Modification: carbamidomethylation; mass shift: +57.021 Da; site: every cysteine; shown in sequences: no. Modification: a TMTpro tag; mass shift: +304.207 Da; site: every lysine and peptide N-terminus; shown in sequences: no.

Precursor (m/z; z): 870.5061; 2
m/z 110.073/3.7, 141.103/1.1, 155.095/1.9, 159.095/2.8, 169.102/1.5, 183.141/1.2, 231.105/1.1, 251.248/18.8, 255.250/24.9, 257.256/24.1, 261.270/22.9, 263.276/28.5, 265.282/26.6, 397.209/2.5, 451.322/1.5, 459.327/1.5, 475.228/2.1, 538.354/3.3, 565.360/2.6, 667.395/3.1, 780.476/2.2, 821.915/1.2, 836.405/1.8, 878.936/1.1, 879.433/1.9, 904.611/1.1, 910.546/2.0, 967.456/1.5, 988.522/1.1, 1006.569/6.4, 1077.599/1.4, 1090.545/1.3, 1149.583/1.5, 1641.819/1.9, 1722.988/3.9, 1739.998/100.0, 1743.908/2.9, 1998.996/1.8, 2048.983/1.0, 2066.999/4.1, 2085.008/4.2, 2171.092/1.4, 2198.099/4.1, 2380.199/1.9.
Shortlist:
- EEASDLLLNK	90%
Calculated mass: 1738.9962 Da; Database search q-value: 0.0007; Residues whose order the peaks leave open: E1-D5
Fragment annotation: 451.322 -> y1 | 565.360 -> y2 | 904.611 -> y5 | 836.405 -> b5 | 1739.998 -> precursor
Looks chimeric with: SEEETSPLVTHQNPSGSLVTAPELESK, charge 4, m/z 869.46; its peaks: 538.354 -> y2 | 667.395 -> y3 | 780.476 -> y4 | 967.456 -> b6 | 1006.569 -> y6 | 2085.008 -> b17 | 2198.099 -> b18

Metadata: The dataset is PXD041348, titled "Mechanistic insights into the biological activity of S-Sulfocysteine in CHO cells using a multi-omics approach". Sample organism: Cricetulus griseus. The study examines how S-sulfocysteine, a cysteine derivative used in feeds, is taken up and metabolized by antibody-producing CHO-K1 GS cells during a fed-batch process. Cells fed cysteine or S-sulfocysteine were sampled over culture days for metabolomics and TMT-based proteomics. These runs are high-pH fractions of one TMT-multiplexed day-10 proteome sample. Recorded for this sample: run type: fraction series; strain: CHO-K1 GS; material: cells; extract: tryptic peptides, high pH reversed-phase fraction; fraction: fraction 2. Protease used: trypsin. Tandem mass spectra were obtained on timsTOF Pro.